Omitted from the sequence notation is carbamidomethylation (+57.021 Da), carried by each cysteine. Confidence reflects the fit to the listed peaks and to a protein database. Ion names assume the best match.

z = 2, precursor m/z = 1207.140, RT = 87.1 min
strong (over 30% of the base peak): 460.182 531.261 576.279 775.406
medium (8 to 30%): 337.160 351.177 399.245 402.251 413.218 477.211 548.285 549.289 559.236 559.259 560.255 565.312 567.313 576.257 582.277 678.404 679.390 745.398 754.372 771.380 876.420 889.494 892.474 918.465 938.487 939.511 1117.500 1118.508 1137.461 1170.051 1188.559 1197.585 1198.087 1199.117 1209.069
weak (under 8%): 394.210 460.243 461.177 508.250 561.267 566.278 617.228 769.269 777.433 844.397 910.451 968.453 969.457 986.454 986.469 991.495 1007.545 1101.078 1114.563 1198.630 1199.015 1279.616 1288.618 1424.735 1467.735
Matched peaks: 337.16 -> b3, 559.26 -> b10++, 771.38 -> b7, 775.41 -> y6, 968.45 -> b9-H2O, 969.46 -> b9-NH3, 986.47 -> b9, 1117.50 -> b10, 1118.51 -> b10 M+1, 1198.63 -> precursor-NH3++
Putative peptide: HQAYSAISQMPVVLIPIQFDR, probable, 90%
Modified residues: none
Monoisotopic mass: 2412.2624 Da
Share of listed intensity explained: 16%
Bond coverage: 5 of 20
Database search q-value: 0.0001
Order not shown by the fragments: H1-A3, Y4-I7, S8-Q9, P11-I15, P16-R21

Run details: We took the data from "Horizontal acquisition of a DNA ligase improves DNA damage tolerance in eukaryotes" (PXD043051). The sample was sourced from Adineta vaga. The sample: material: whole animal soluble protein extract. Peptides were produced with trypsin as the protease. The mass spectrometer was timsTOF Pro.